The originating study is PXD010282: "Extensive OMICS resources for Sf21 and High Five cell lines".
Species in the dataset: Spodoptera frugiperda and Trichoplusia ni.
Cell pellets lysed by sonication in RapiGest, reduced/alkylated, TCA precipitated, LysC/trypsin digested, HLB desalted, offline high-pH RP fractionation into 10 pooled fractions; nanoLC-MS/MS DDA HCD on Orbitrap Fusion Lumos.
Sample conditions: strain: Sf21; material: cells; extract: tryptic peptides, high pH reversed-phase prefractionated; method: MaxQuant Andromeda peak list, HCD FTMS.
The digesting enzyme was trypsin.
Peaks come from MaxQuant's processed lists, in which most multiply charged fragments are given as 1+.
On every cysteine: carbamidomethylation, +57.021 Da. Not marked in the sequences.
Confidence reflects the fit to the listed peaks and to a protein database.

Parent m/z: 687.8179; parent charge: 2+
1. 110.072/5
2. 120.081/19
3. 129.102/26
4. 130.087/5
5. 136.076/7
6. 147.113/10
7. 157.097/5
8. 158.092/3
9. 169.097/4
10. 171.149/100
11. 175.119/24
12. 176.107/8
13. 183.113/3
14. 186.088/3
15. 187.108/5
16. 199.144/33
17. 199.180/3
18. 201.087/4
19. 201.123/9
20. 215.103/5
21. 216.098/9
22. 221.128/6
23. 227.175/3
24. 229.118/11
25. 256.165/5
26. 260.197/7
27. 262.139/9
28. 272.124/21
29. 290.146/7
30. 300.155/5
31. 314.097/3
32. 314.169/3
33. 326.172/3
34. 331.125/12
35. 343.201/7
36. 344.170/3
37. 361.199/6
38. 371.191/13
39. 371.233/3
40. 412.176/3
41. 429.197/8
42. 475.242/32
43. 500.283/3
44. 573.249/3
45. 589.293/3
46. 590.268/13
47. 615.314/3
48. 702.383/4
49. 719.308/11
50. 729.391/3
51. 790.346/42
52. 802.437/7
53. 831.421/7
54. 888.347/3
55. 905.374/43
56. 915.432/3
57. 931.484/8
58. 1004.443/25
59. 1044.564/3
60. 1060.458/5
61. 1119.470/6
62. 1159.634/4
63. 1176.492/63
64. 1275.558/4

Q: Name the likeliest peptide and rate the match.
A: VVGDVDAEDNWR
How sure: 99%
Close rivals: none

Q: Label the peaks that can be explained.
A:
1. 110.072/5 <?>
2. 120.081/19 <?>
3. 129.102/26 <int. VG-CO>
4. 130.087/5 <?>
5. 136.076/7 <?>
6. 147.113/10 <?>
7. 157.097/5 <int. VG>
8. 158.092/3 <y1-NH3>
9. 169.097/4 <?>
10. 171.149/100 <a2>
11. 175.119/24 <y1>
12. 176.107/8 <?>
13. 183.113/3 <?>
14. 186.088/3 <?>
15. 187.108/5 <int. DV-CO>
16. 199.144/33 <b2>
17. 199.180/3 <?>
18. 201.087/4 <int. AE>
19. 201.123/9 <?>
20. 215.103/5 <int. DV>
21. 216.098/9 <?>
22. 221.128/6 <?>
23. 227.175/3 <?>
24. 229.118/11 <?>
25. 256.165/5 <b3>
26. 260.197/7 <?>
27. 262.139/9 <?>
28. 272.124/21 <int. VGD>
29. 290.146/7 <?>
30. 300.155/5 <?>
31. 314.097/3 <?>
32. 314.169/3 <?>
33. 326.172/3 <?>
34. 331.125/12 <?>
35. 343.201/7 <?>
36. 344.170/3 <y2-NH3>
37. 361.199/6 <y2>
38. 371.191/13 <b4>
39. 371.233/3 <?>
40. 412.176/3 <?>
41. 429.197/8 <?>
42. 475.242/32 <y3>
43. 500.283/3 <?>
44. 573.249/3 <?>
45. 589.293/3 <?>
46. 590.268/13 <y4>
47. 615.314/3 <?>
48. 702.383/4 <?>
49. 719.308/11 <y5>
50. 729.391/3 <?>
51. 790.346/42 <y6>
52. 802.437/7 <?>
53. 831.421/7 <?>
54. 888.347/3 <y7-NH3>
55. 905.374/43 <y7>
56. 915.432/3 <?>
57. 931.484/8 <?>
58. 1004.443/25 <y8>
59. 1044.564/3 <?>
60. 1060.458/5 <?>
61. 1119.470/6 <y9>
62. 1159.634/4 <?>
63. 1176.492/63 <y10>
64. 1275.558/4 <y11>

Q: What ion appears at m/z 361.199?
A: m/z 361.199 = y2; the last 2 residues (WR), charge 1+.

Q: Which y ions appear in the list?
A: y1, y2, y3, y4, y5, y6, y7, y8, y9, y10 and y11.

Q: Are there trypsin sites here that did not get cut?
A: No, none.

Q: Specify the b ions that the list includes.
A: b2, b3 and b4.